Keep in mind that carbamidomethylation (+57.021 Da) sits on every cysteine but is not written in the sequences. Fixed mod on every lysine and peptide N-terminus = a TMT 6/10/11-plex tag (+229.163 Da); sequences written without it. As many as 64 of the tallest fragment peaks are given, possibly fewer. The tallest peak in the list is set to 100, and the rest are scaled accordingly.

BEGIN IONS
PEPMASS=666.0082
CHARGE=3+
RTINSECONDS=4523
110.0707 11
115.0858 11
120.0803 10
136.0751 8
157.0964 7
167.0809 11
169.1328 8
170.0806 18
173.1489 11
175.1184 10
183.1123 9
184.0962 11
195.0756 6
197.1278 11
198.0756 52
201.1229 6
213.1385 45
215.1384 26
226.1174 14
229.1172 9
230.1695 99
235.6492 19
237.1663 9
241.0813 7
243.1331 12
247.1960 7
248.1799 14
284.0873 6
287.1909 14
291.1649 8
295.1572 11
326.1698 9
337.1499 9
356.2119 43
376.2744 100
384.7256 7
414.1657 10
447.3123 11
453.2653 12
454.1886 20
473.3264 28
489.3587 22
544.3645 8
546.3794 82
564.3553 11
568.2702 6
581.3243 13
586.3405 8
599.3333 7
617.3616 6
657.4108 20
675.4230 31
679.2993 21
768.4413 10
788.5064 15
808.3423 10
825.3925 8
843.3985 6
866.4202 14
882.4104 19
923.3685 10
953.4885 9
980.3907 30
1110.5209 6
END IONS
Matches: {"GS(ph)PQEDGVELEGLK": "99%"}
Mods: phosphorylation on S2
Chemical formula: C77[13C]8H141N18[15N]2O32P
Calculated monoisotopic mass: 1994.9967 Da
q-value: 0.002
Source protein: DNA topoisomerase 2-alpha (TOP2A, P11388)
Location: 1246-1259
Fragment annotation:
157.0964  GV internal
201.1229  VE-CO internal
215.1384  EL-CO internal
226.1174  PQ internal
229.1172  VE internal
230.1695  tag ion
243.1331  EL internal
287.1909  b1
356.2119  b2-H3PO4
376.2744  y1
453.2653  b3-H3PO4
454.1886  b2
489.3587  y2
546.3794  y3
581.3243  b4-H3PO4
657.4108  y4-H2O
675.4230  y4
679.2993  b4
788.5064  y5
808.3423  b5
825.3925  b6-H3PO4
882.4104  b7-H3PO4
923.3685  b6
980.3907  b7
1110.5209  b9-H3PO4

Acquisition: Organism of origin: Homo sapiens. Proteins were proteolysed with trypsin. The instrument in this experiment was Q Exactive.